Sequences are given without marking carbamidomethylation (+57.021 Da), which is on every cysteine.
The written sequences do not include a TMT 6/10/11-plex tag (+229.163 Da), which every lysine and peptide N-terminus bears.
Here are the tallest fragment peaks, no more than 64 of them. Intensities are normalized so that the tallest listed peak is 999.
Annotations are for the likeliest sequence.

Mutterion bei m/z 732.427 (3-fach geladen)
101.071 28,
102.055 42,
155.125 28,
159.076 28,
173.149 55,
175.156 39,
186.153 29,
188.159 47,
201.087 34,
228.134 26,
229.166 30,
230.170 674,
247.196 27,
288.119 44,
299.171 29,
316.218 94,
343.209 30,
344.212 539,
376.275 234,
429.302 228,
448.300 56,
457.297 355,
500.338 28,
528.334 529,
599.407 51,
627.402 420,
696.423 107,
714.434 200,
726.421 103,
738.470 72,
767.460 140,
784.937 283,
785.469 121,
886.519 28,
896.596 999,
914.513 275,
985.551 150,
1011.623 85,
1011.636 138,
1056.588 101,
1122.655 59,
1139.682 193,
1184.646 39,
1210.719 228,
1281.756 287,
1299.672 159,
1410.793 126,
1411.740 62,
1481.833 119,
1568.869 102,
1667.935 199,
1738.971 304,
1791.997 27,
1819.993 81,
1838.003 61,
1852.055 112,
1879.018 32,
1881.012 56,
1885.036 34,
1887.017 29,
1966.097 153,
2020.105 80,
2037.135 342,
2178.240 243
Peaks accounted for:
y1	376.275
y3	896.596
y4	1011.623
y5	1139.682
y6	1210.719
y7	1281.756
y8	1410.793
y9	1481.833
y10	1568.869
y10²⁺	784.937
y11	1667.935
y12	1738.971
y13	1852.055
b1	344.212
b2	457.297
b3	528.334
b4	627.402
b5	714.434
b6	785.469
b7	914.513
b8	985.551
b9	1056.588
b10	1184.646
b11	1299.672
b13	1819.993
y5-NH3	1122.655
b5-H2O	696.423
b6-H2O	767.460
a1	316.218
a2	429.302
a3	500.338
a4	599.407
a7	886.519
a13	1791.997
p-H2O³⁺	726.421
internal SA	159.076
internal AE	201.087
internal SAE	288.119
imm(Q)	101.071
imm(E)	102.055
intact tag	230.170
Ranked matches: {"NIAVSAEAAQDYKK": "confident, 99%"}
Modified residues: only the fixed ones | Molecular formula: C89[13C]12H166N21[15N]3O29 | Theoretical neutral mass: 2194.2566 Da | Precursor neutral mass: 2194.259 Da | Residues the ladder does not order: Y12-K13

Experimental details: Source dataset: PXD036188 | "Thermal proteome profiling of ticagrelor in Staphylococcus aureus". The sample analysed here came from Staphylococcus aureus. Conditions of this sample: tmt mix: ticagrelor doses and temperatures (2D thermal proteome profiling). Digestion protease: trypsin. The mass spectrometer used for acquisition was Q Exactive.